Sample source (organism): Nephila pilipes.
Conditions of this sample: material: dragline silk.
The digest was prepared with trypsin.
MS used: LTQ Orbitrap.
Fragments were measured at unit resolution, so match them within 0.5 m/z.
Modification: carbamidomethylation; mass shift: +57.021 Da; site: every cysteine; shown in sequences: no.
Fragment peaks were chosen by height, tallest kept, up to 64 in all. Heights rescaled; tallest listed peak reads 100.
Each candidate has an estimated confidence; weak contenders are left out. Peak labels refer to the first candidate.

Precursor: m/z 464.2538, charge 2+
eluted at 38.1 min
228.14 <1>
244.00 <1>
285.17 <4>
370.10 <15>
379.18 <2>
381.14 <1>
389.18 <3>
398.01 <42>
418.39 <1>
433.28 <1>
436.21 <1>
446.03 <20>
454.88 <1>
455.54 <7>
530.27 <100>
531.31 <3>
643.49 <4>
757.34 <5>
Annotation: 285.17 -> b3, 370.10 -> a4 or y8-H2O 2+, 379.18 -> y8 2+, 398.01 -> b4, 455.54 -> prec-H2O 2+, 530.27 -> y6, 531.31 -> y6 13C, 643.49 -> y7, 757.34 -> y8
Sequence: GLNIPSGGGR
Probability correct: 99%
PTMs: none; Molecular formula: C38H66N14O13; Monoisotopic mass: 926.4934 Da; Error: -0.4 ppm; Matched intensity: 85%; Bonds covered: 3 of 9; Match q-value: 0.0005; Source protein: Uncharacterized protein (NPIL_72661, A0A8X6MMH5); Residues: 379-388; Neutral mass: 926.493 Da; Stretches of unproven order: G1-L2, P5-R10